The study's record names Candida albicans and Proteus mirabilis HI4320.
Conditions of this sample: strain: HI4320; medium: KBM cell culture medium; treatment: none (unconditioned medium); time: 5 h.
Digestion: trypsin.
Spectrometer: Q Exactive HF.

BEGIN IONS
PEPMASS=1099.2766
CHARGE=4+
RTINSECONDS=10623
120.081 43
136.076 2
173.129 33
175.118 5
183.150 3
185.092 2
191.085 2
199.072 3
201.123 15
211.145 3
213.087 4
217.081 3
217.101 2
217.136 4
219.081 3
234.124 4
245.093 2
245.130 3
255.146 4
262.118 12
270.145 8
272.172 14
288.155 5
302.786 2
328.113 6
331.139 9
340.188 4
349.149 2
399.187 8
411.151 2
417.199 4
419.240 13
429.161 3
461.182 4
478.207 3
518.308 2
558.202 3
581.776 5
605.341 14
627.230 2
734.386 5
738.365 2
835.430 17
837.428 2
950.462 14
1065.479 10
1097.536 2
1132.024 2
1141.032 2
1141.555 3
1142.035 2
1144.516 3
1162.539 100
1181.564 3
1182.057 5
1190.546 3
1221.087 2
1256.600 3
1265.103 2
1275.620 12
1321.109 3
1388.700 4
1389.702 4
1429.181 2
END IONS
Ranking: {"SLSEPLESLYHVTHEQLDDSVFNFSMLLPDDTESVFPR": "near certain, 99%"}
Modifications: none; Calculated mass: 4393.0736 Da; Mass error: +0.8 ppm; Share of listed intensity explained: 93%; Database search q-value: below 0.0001; Neutral mass: 4393.077 Da; Residues whose order the peaks leave open: S1-L2, P5-H11, V12-S20, V21-N23, F24-M26
Fragment matches:
120.081  immonium F
136.076  immonium Y
173.129  a2
175.118  y1
183.150  int. PL-CO
185.092  int. PD-CO
191.085  int. SM-CO
199.072  int. SE-H2O
201.123  b2
211.145  int. PL
213.087  int. PD
217.081  int. SE
217.136  int. ML-CO
219.081  int. SM
234.124  int. FN-CO
245.130  int. ML
255.146  y2-NH3
262.118  int. FN
270.145  b3-H2O
272.172  y2
288.155  b3
328.113  int. PDD
331.139  int. NFS-H2O
340.188  int. EPL
349.149  int. NFS
399.187  b4-H2O
417.199  b4
419.240  y3
429.161  int. PDDT
518.308  y4
558.202  int. PDDTE
581.776  y10(2+)
605.341  y5
734.386  y6
738.365  b7-H2O
835.430  y7
950.462  y8
1065.479  y9
1132.024  b20-H2O(2+)
1141.032  b20(2+)
1144.516  y10-H2O
1162.539  y10
1181.564  b21-H2O(2+)
1182.057  b21-NH3(2+)
1256.600  b11
1275.620  y11
1321.109  b23(2+)
1388.700  y12
1389.702  y12 13C
1429.181  b25-H2O(2+)